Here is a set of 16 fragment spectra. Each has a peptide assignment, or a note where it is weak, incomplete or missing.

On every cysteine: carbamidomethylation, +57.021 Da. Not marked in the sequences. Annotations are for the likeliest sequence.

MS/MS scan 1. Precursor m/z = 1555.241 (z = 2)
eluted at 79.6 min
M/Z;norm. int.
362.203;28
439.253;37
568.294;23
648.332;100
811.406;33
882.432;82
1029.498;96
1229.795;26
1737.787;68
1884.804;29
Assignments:
362.203,y4
439.253,int PILD
568.294,int PILDE
648.332,y7
882.432,y9
1029.498,y10
1737.787,y16
ID: SVVCPILDEVIM(+15.99)GYNCTIFAYGQTGTGK
ID confidence: 90%
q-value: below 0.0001
From protein: Kinesin-like protein KIF11 (KIF11, P52732)
Position in protein: 84-111

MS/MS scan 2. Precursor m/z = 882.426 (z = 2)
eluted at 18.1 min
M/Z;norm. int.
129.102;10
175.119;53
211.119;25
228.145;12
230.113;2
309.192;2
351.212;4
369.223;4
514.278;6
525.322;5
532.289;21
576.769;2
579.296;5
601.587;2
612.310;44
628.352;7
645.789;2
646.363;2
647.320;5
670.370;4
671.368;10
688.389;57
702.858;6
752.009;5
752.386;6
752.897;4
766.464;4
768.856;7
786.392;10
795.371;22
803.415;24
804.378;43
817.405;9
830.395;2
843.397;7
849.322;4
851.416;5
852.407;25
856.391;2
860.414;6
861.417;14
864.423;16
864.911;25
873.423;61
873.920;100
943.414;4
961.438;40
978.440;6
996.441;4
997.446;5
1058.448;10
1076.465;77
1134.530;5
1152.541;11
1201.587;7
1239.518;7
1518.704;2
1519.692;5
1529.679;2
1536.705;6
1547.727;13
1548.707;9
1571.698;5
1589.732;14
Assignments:
175.119,y1
211.119,b2-NH3
228.145,b2
351.212,int PPR
514.278,int YPPR
525.322,y4
576.769,y9^2+
612.310,b6
671.368,y5-NH3
688.389,y5
768.856,y13^2+
786.392,y6-NH3
795.371,b14^2+
803.415,y6
873.423,parent-H2O^2+
873.920,parent-NH3^2+
961.438,b9
1058.448,b10-H2O
1076.465,b10
1134.530,y9-H2O
1152.541,y9
1239.518,b11
1518.704,y13-H2O
1519.692,y13-NH3
1536.705,y13
1589.732,b14
ID: ARPATDSFDDYPPRR
ID confidence: 90%
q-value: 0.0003
From protein: Eukaryotic translation initiation factor 4B (EIF4B, P23588)
Position in protein: 201-215

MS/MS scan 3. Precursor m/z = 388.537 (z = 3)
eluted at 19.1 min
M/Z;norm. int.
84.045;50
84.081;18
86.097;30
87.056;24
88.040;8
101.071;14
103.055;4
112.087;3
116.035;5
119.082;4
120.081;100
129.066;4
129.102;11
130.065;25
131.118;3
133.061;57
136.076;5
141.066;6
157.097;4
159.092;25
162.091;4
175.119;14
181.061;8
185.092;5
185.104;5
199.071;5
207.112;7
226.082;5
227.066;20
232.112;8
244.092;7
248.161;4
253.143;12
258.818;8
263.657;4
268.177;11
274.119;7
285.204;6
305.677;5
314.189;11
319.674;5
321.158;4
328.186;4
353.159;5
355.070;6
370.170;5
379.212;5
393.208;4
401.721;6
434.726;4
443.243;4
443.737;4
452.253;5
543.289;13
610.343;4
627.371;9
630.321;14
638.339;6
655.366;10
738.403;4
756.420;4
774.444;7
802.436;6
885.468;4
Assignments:
84.045,Imm-Q-NH3
84.081,Imm-K-NH3
87.056,Imm-N
101.071,Imm-Q
112.087,Imm-R-NH3
116.035,y1-NH3
120.081,Imm-F
133.061,y1
159.092,Imm-W
244.092,y2-NH3
268.177,b2-NH3
285.204,b2
319.674,b5-NH3^2+
328.186,b5^2+
393.208,b6-NH3^2+
401.721,b6^2+
443.243,b7-H2O^2+
443.737,b7-NH3^2+
627.371,a5
638.339,b5-NH3
655.366,b5
774.444,a6
802.436,b6
885.468,b7-H2O
ID: KRPSWFTQN
ID confidence: 99%
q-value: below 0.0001
From protein: Large ribosomal subunit protein bL32m (MRPL32, Q9BYC8)
Position in protein: 180-188

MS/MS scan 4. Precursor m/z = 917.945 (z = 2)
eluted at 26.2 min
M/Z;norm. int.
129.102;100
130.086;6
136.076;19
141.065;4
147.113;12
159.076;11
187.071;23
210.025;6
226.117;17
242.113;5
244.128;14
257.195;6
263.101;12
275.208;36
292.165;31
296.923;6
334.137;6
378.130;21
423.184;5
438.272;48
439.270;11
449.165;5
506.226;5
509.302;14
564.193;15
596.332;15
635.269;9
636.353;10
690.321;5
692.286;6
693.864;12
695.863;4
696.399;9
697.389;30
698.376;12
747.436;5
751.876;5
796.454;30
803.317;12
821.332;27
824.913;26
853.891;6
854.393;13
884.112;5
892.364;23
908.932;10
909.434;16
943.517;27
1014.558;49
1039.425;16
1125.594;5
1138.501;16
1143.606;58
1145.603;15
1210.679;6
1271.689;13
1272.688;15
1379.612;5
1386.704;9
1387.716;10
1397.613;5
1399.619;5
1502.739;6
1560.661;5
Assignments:
129.102,y1-H2O
130.086,y1-NH3
136.076,Imm-Y
147.113,y1
159.076,a2
187.071,b2
244.128,int DK
257.195,y2-H2O
263.101,int FD
275.208,y2
292.165,int YK
334.137,b3
378.130,int FDD
423.184,int TSAY
438.272,y3
449.165,b4
506.226,int FDDK
509.302,y4
564.193,b5
596.332,y5
636.353,y11^2+
690.321,b13-H2O^2+
692.286,b6
693.864,y12^2+
697.389,y6
796.454,y7
803.317,b7-H2O
821.332,b7
824.913,y14^2+
892.364,b8
908.932,parent-H2O^2+
909.434,parent-NH3^2+
943.517,y8
1014.558,y9
1039.425,b9
1125.594,y10-H2O
1138.501,b10
1143.606,y10
1271.689,y11
1272.688,y11 M+1
1379.612,b13-H2O
1386.704,y12
1387.716,y12 M+1
1397.613,b13
1560.661,b14
ID: GEFDDKEAFVTSAYKK
ID confidence: 99%
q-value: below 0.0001
From protein: Nuclear speckle splicing regulatory protein 1 (NSRP1, Q9H0G5)
Position in protein: 135-150

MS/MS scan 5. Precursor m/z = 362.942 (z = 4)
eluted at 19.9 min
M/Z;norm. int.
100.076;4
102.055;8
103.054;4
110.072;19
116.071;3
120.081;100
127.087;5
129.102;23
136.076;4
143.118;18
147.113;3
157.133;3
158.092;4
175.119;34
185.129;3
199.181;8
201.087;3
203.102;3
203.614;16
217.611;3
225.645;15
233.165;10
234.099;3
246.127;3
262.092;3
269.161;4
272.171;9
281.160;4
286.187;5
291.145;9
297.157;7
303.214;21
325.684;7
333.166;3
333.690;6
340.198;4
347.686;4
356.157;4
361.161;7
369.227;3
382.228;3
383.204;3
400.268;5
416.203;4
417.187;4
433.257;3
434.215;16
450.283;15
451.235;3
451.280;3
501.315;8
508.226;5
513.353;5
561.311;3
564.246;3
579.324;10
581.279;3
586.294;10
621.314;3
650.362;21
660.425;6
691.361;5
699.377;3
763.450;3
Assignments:
102.055,Imm-E
110.072,Imm-H
120.081,Imm-F
129.102,y1-H2O
147.113,y1
225.645,b4^2+
286.187,y2-NH3
303.214,y2
325.684,y5^2+
433.257,b4-NH3
450.283,b4
650.362,y5
ID: KLAHAMM(+15.99)EAFRK
ID confidence: 50%
Alternative assignments: KLAHAM(+15.99)MEAFRK [35%]; KLAHAM(+15.99)MAEFRK [5%]

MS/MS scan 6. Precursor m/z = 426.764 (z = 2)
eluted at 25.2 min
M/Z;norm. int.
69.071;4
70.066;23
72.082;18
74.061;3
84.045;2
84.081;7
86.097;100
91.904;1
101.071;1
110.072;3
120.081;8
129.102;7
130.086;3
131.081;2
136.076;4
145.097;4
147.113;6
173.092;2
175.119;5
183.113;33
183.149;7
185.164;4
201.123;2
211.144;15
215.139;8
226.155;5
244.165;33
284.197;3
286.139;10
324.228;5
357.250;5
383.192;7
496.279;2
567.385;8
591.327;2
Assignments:
70.066,Imm-P
72.082,Imm-V
84.081,Imm-K-NH3
86.097,Imm-L/I
129.102,y1-H2O
130.086,y1-NH3
147.113,y1
183.113,int SL-H2O
183.149,int LP-CO
201.123,int SL
211.144,int LP
226.155,y2-H2O
244.165,y2
324.228,int LLP
357.250,y3
383.192,b4
496.279,b5
ID: (+42.01)-GPVSLLPK
ID confidence: 99%
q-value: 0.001
From protein: Clavesin-1 (CLVS1, Q8IUQ0)
Position in protein: 2-9

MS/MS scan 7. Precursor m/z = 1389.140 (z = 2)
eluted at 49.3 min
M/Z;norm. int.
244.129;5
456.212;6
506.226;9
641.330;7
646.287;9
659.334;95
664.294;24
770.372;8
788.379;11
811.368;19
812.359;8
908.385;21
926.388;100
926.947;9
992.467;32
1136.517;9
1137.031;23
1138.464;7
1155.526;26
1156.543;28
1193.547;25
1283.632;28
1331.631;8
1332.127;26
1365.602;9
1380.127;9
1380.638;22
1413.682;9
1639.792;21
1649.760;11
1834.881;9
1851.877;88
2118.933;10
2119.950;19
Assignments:
244.129,int KD
456.212,int EPTQ
506.226,b4
641.330,y6-H2O
646.287,b6-H2O
659.334,y6
664.294,b6
770.372,y7-H2O
788.379,y7
811.368,b7
908.385,b8-H2O
926.388,b8
992.467,y9
1136.517,y20^2+
1138.464,b10
1155.526,y10
1283.632,y11
1331.631,y23^2+
1365.602,b12
1380.127,parent-H2O^2+
1380.638,parent-NH3^2+
1639.792,y14
1834.881,y16-NH3
1851.877,y16
2118.933,b18
2119.950,b18 M+1
ID: DFKDGTFDPDNLEKYGFEPTQEGK
ID confidence: 99%
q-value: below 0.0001
From protein: Large ribosomal subunit protein mL41 (MRPL41, Q8IXM3)
Position in protein: 103-126

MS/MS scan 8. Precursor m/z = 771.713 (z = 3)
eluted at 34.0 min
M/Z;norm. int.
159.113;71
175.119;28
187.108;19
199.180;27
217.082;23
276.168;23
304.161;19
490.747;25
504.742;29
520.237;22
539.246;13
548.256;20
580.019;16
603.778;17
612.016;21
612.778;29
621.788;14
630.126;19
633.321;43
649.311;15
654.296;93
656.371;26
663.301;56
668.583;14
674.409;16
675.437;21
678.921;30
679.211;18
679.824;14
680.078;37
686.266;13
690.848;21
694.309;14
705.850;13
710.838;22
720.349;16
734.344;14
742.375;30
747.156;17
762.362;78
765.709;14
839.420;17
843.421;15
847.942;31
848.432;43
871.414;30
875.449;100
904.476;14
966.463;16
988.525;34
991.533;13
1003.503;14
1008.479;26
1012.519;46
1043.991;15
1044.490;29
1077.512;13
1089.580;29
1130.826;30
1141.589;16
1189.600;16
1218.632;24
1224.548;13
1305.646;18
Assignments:
175.119,y1
199.180,a2
217.082,int SE
304.161,y2
504.742,b8^2+
520.237,y4
539.246,b9-H2O^2+
548.256,b9^2+
603.778,b10-H2O^2+
612.778,b10^2+
633.321,y5
654.296,b11-H2O^2+
663.301,b11^2+
710.838,b12-H2O^2+
742.375,b6
762.362,y6
765.709,parent-H2O^3+
843.421,a7
871.414,b7
875.449,y7
988.525,y8
1008.479,b8
1043.991,y17^2+
1044.490,y17^2+ M+1
1077.512,b9-H2O
1089.580,y9
1218.632,y10
1224.548,b10
1305.646,y11
ID: LIDERDEHSETIIELSEER
ID confidence: 99%
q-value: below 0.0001
From protein: Girdin (CCDC88A, Q3V6T2)
Position in protein: 200-218

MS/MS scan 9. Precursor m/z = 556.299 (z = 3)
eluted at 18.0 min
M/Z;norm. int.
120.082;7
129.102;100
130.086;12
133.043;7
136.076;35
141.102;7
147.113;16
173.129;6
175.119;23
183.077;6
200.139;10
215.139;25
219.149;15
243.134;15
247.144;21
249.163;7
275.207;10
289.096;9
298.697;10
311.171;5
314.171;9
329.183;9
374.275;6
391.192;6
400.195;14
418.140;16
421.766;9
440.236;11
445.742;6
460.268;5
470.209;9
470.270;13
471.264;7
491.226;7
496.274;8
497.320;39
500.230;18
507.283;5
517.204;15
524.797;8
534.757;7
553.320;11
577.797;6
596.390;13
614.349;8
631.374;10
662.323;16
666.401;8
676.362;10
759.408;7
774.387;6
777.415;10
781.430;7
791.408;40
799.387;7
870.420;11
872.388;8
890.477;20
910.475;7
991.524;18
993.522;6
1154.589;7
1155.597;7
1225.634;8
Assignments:
129.102,y1-H2O
130.086,y1-NH3
133.043,Imm-C(cam)
136.076,Imm-Y
147.113,y1
200.139,b2
275.207,y2
311.171,b3-H2O
314.171,int ELA
329.183,b3
374.275,y3
418.140,int CQE
445.742,y7^2+
517.204,int VCQE
577.797,y9^2+
614.349,y5-NH3
631.374,y5
676.362,b6
759.408,b7-H2O
774.387,y6-NH3
777.415,b7
791.408,y6
890.477,y7
991.524,y8
1154.589,y9
1155.597,y9 M+1
1225.634,y10
ID: AKELAYTVCQEVKK
ID confidence: 99%
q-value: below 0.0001
From protein: Tryptophan--tRNA ligase, mitochondrial (WARS2, Q9UGM6)
Position in protein: 342-355

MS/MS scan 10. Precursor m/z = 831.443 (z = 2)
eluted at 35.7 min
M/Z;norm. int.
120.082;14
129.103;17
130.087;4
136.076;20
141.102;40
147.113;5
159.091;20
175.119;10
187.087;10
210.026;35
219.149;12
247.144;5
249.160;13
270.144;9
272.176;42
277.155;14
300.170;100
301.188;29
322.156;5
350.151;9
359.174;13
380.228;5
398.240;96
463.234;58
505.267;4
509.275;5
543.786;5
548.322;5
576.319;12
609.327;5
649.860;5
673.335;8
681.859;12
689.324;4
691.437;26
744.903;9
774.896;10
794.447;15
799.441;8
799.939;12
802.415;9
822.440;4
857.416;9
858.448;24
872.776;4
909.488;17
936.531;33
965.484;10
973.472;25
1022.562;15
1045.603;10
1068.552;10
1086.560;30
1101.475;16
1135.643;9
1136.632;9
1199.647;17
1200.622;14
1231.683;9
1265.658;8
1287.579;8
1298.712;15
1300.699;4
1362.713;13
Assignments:
129.103,y1-H2O
130.087,y1-NH3
136.076,Imm-Y
147.113,y1
159.091,Imm-W
249.160,int YL-CO
272.176,a2
277.155,int YL
300.170,b2
301.188,y3
322.156,int WY-CO
350.151,int WY
380.228,y4-H2O
398.240,y4
463.234,b3
505.267,int YLLD
509.275,y5-NH3
543.786,y10^2+
548.322,a4
576.319,b4
649.860,y12-CH4SO^2+
673.335,y6
681.859,y12^2+
774.896,y13^2+
794.447,y8-CH4SO
799.441,parent-CH4SO^2+
799.939,parent-CH4SO^2+ M+1
822.440,parent-H2O^2+
858.448,y8
973.472,y9
1022.562,y10-CH4SO
1068.552,y10-H2O
1086.560,y10
1135.643,y11-CH4SO
1199.647,y11
1298.712,y12-CH4SO
1362.713,y12
ID: IWYLLDGKM(+15.99)QPPGK
ID confidence: 99%
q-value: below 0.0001
From protein: Large ribosomal subunit protein uL13m (MRPL13, Q9BYD1)
Position in protein: 17-30

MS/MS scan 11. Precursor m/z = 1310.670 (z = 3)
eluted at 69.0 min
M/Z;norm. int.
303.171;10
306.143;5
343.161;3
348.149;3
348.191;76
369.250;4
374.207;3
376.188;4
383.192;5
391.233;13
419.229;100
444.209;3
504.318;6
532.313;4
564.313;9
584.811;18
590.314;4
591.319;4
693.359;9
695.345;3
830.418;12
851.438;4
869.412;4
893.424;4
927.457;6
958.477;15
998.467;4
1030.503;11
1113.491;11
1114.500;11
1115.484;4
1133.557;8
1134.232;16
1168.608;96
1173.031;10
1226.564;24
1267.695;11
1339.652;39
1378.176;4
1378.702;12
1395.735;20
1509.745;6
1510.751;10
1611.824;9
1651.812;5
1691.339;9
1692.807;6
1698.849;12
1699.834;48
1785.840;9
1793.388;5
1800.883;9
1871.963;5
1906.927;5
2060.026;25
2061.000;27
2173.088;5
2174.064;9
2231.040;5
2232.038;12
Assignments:
343.161,int DQV
348.191,b3
374.207,int LPY
383.192,int PGLD
391.233,a4
419.229,b4
444.209,int TDQV
504.318,a5
532.313,b5
564.313,y4
584.811,y9^2+
693.359,y5
830.418,y6
958.477,y7
1030.503,y17^2+
1168.608,y9
1267.695,y10
1378.702,y11-NH3
1395.735,y11
1510.751,y12
1611.824,y13
1691.339,y29-NH3^2+
1698.849,y14
1699.834,y29^2+
2060.026,y17
2173.088,y18
ID: ALYAIPGLDYVSHEDILPYTSTDQVPIQHELFER
ID confidence: 90%
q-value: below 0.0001
From protein: Polymerase delta-interacting protein 2 (POLDIP2, Q9Y2S7)
Position in protein: 166-199

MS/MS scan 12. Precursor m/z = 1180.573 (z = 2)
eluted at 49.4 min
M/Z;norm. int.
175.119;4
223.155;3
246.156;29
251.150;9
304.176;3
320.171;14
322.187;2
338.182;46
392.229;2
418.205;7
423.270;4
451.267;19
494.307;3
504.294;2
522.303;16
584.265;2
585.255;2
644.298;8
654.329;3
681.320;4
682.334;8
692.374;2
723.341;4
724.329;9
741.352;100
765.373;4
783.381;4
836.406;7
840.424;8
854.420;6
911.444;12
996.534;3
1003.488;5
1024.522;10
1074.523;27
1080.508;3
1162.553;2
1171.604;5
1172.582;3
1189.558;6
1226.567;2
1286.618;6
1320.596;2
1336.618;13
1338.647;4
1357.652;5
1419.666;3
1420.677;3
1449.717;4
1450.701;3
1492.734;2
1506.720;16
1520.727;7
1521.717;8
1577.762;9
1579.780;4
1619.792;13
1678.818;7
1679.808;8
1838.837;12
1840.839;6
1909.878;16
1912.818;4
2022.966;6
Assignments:
175.119,y1
223.155,int IH-CO
246.156,y2
251.150,int IH
320.171,b3-H2O
322.187,int HLA
338.182,b3
418.205,y4
423.270,a4
451.267,b4
494.307,a5
504.294,b5-H2O
522.303,b5
644.298,y6
682.334,b6
723.341,y7-H2O
724.329,y7-NH3
741.352,y7
765.373,b7-H2O
783.381,b7
836.406,b8-H2O
840.424,y8
854.420,b8
911.444,b9
996.534,a10
1003.488,y9
1024.522,b10
1074.523,y10
1080.508,y20^2+
1171.604,b11
1189.558,y11
1286.618,b12
1336.618,y12
1357.652,b13
1449.717,y13
1492.734,a14
1506.720,y14
1520.727,b14
1577.762,y15
1619.792,b15
1678.818,y16
1679.808,y16 M+1
1838.837,y17
1909.878,y18
2022.966,y19
ID: SIHLACTAGIFDAYVPPEGDAR
ID confidence: 99%
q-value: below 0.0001
From protein: Large ribosomal subunit protein mL45 (MRPL45, Q9BRJ2)
Position in protein: 75-96

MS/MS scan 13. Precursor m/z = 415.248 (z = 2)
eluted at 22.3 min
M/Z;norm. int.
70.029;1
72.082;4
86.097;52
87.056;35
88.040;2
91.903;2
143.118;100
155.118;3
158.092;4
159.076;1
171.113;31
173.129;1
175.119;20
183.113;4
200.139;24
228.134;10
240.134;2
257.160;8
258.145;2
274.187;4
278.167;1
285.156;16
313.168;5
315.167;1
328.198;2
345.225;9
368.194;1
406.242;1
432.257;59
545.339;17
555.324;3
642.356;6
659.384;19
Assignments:
72.082,Imm-V
86.097,Imm-L/I
87.056,Imm-N
143.118,a2
158.092,y1-NH3
159.076,int SA
171.113,b2
175.119,y1
200.139,int LN-CO
228.134,int LN
240.134,int SAV-H2O
257.160,a3
258.145,int SAV
274.187,y2
285.156,b3
315.167,int NIS
328.198,y3-NH3
345.225,y3
406.242,parent-H2O^2+
432.257,y4
545.339,y5
642.356,y6-NH3
659.384,y6
ID: GLNISAVR
ID confidence: 99%
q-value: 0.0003
From protein: Eukaryotic translation initiation factor 4B (EIF4B, P23588)
Position in protein: 118-125

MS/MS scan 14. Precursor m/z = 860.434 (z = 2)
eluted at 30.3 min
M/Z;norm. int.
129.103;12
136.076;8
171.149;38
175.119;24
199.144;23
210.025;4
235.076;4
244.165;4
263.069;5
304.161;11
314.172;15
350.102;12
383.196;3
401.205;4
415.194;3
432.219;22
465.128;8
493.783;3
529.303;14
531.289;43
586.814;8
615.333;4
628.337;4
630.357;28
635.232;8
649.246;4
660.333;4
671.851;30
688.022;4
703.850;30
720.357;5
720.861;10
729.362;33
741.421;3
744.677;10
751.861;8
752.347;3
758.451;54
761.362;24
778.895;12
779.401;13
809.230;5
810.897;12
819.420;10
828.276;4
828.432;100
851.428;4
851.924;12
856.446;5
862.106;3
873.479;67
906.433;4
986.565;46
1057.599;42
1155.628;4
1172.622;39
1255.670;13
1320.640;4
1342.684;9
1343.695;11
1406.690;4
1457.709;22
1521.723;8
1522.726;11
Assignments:
171.149,a2
175.119,y1
199.144,b2
235.076,int SM(+15.99)
263.069,int M(+15.99)D
304.161,y2
314.172,b3
350.102,int DSM(+15.99)
383.196,b4-H2O
401.205,b4
415.194,y3-NH3
432.219,y3
465.128,int DSM(+15.99)D
493.783,y8^2+
529.303,y9^2+
531.289,y4
586.814,y10^2+
628.337,y11-CH4SO^2+
630.357,y5
660.333,y11^2+
671.851,y12-CH4SO^2+
703.850,y12^2+
729.362,y13-CH4SO^2+
741.421,y6-NH3
758.451,y6
761.362,y13^2+
778.895,y14-CH4SO^2+
779.401,y14-CH4SO^2+ M+1
810.897,y14^2+
828.432,parent-CH4SO^2+
851.428,parent-H2O^2+
851.924,parent-NH3^2+
856.446,y7-NH3
873.479,y7
986.565,y8
1057.599,y9
1172.622,y10
1255.670,y11-CH4SO
1406.690,y12
1521.723,y13
1522.726,y13 M+1
ID: VVDSM(+15.99)DALDKVVQER
ID confidence: 99%
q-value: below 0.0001
From protein: Large ribosomal subunit protein uL29m (MRPL47, Q9HD33)
Position in protein: 135-149

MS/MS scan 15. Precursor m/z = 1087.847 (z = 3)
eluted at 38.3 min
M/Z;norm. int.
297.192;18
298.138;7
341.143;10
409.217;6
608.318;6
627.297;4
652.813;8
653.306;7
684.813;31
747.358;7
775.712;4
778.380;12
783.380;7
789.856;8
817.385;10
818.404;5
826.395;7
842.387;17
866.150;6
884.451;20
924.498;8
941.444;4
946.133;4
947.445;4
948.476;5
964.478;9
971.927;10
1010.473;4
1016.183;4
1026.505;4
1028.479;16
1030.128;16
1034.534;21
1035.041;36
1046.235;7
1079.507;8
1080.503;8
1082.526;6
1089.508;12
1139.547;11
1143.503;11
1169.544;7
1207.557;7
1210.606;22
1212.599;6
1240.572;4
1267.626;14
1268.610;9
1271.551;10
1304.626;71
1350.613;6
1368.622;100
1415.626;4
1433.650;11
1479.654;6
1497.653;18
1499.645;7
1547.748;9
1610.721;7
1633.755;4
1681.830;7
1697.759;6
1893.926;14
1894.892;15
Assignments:
298.138,int PEA
341.143,int PGAD
409.217,y3
608.318,y5
627.297,int PEASLE
652.813,y13-CH4SO^2+
684.813,y13^2+
747.358,b17^2+
778.380,y7-CH4SO
817.385,b19-H2O^2+
826.395,b19^2+
842.387,y7
884.451,b10
941.444,y8
947.445,b21^2+
964.478,b11-NH3
1010.473,y9-H2O
1028.479,y9
1079.507,y10-CH4SO
1080.503,y10-CH4SO M+1
1082.526,b12
1139.547,b13
1143.503,y10
1207.557,y12-CH4SO
1210.606,b14
1267.626,b15
1271.551,y12
1350.613,y13-H2O
1368.622,y13
1433.650,y14-CH4SO
1479.654,y14-H2O
1497.653,y14
1547.748,b18-NH3
1610.721,y15
1633.755,b19-H2O
1697.759,y16
1893.926,b21
ID: GPGITGTKGDPTGAGPEASLEPGADSVSM(+15.99)QAFSR
ID confidence: 90%
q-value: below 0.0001
From protein: RNA-binding protein 10 (RBM10, P98175)
Position in protein: 465-498

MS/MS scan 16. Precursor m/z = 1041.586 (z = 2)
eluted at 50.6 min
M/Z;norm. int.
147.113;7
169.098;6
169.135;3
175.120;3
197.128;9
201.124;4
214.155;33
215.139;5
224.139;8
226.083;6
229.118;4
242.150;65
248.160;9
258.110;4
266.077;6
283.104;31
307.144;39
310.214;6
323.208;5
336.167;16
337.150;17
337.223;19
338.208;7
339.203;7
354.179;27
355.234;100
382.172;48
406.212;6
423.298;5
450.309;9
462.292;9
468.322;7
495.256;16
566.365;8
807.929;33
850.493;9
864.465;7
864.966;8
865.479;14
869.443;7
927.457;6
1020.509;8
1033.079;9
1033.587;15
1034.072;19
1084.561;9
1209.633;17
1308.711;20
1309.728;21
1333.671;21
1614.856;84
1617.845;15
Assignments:
147.113,y1
169.098,int PA
214.155,a2
224.139,b2-H2O
242.150,b2
307.144,y2
337.223,b3-H2O
338.208,b3-NH3
339.203,int PALG
355.234,b3
406.212,y3
450.309,b4-H2O
468.322,b4
807.929,y15^2+
864.465,y16^2+
864.966,y16^2+ M+1
1033.079,parent-NH3^2+
1033.587,parent-NH3^2+ M+1
1333.671,y12
1614.856,y15
ID: QLILPALGSGKEELNLVCK
ID confidence: 90%
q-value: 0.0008
From protein: Pseudouridylate synthase RPUSD4, mitochondrial (RPUSD4, Q96CM3)
Position in protein: 326-344

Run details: The origin of the sample is Homo sapiens. Sample conditions: strain: HEK293T; material: cells; treatment: paclitaxel (mitotic arrest); time: mitosis; medium: DMEM with 10% fetal bovine serum; extract: anti-FLAG immunoprecipitation, in-gel digest. Protein digestion was performed with trypsin. Peptides were fragmented with HCD and the spectra were recorded on Q Exactive HF.